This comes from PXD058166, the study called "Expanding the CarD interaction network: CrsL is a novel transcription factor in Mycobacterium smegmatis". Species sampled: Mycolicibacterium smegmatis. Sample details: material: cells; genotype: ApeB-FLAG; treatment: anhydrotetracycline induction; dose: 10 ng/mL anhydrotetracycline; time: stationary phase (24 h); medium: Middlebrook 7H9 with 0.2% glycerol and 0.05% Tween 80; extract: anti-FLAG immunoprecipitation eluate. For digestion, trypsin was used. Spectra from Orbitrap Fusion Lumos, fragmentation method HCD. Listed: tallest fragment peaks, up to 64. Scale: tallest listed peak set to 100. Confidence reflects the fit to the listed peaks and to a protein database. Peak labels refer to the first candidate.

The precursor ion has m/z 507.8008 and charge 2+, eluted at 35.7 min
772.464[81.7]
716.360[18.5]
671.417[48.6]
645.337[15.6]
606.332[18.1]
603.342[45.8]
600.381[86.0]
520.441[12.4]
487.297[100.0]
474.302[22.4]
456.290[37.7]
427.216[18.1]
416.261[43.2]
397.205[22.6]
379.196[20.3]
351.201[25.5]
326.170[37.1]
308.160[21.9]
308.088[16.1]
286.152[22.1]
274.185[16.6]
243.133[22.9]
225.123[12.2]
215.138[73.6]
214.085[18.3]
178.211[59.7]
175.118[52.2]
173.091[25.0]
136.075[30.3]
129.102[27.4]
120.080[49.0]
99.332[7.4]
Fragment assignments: 175.118: y1 | 416.261: y3 | 487.297: y4 | 600.381: y5 | 671.417: y6 | 772.464: y7 | 243.133: b2 | 286.152: y2-17 | 225.123: b2-18 | 326.170: b3-18 | 397.205: b4-18 | 215.138: a2 | 173.091: internal-TA
Possible peptides:
#1 ELTALALQR (0.99)
PTMs: none
Molecular formula: C44H79N13O14
Theoretical neutral mass: 1013.5869 Da
Error: +0.1 ppm
Cleavages seen: 6 of 8
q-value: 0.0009
From protein: Pup deamidase/depupylase (dop, A0QZ49)
Protein positions: 307-315
Protein's organism: Mycolicibacterium smegmatis
Precursor neutral mass: 1013.587 Da
Residues the ladder does not order: E1-L2, L7-Q8